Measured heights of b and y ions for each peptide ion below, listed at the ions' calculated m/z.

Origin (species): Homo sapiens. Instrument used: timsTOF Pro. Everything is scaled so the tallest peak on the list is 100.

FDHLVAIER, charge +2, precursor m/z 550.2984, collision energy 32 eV
400.162	20 (b3)
417.246	31 (y3)
488.283	2 (y4)
513.246	31 (b4)
587.351	100 (y5)
612.314	19 (b5)
683.351	26 (b6)
700.435	70 (y6)
796.435	31 (b7)
837.494	17 (y7)
952.521	11 (y8)

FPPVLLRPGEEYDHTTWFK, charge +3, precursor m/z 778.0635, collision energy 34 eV
245.128	54 (b2)
581.308	46 (y4)
667.418	30 (b6)
833.386	61 (y13 2+)
996.005	41 (y16 2+)
1044.531	100 (y17 2+)
1093.539	30 (b18 2+)

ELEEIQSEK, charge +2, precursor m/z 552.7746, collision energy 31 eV
276.155	64 (y2)
363.187	71 (y3)
372.177	22 (b3)
491.246	73 (y4)
604.330	100 (y5)
733.373	44 (y6)
862.415	42 (y7)

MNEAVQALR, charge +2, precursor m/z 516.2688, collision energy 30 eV
246.091	54 (b2)
288.203	37 (y2)
359.240	36 (y3)
375.133	5 (b3)
446.170	31 (b4)
487.299	40 (y4)
545.239	51 (b5)
586.367	100 (y5)
657.404	65 (y6)
786.447	48 (y7)
857.419	33 (b8)
900.490	5 (y8)

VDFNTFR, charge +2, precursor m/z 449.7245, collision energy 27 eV
322.187	11 (y2)
423.235	21 (y3)
537.278	93 (y4)
577.262	11 (b5)
684.346	100 (y5)
799.373	57 (y6)

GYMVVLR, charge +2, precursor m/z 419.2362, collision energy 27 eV
221.092	32 (b2)
288.203	33 (y2)
352.133	43 (b3)
387.271	41 (y3)
486.340	87 (y4)
617.380	100 (y5)
663.353	20 (b6)

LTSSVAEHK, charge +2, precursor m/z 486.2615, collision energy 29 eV
413.214	45 (y3)
484.251	100 (y4)
583.320	66 (y5)
670.352	60 (y6)
757.384	81 (y7)
858.432	21 (y8)

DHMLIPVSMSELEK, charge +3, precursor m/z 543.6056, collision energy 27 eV
253.093	89 (b2)
276.155	100 (y2)
384.134	68 (b3)
389.239	57 (y3)
412.197	81 (y7 2+)
497.218	54 (b4)
518.282	52 (y4)
605.314	60 (y5)
610.302	92 (b5)
707.354	66 (b6)
736.355	93 (y6)
823.387	46 (y7)
922.455	69 (y8)
1019.508	22 (y9)

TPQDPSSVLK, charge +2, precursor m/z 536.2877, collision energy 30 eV
260.197	55 (y2)
442.193	100 (b4)
630.382	44 (y6)
745.409	53 (y7)
812.378	37 (b8)
873.468	33 (y8)

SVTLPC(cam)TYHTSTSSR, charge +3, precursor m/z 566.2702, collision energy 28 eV
288.155	46 (b3)
401.239	21 (b4)
498.292	18 (b5)
537.263	9 (y5)
600.259	17 (y10 2+)
624.290	18 (b11 2+)
638.310	65 (y6)
648.786	51 (y11 2+)
705.328	60 (y12 2+)
755.851	100 (y13 2+)
761.846	16 (b14 2+)
775.369	40 (y7)
938.433	43 (y8)
1039.480	13 (y9)
1059.493	23 (b9)
1199.511	12 (y10)
1296.564	8 (y11)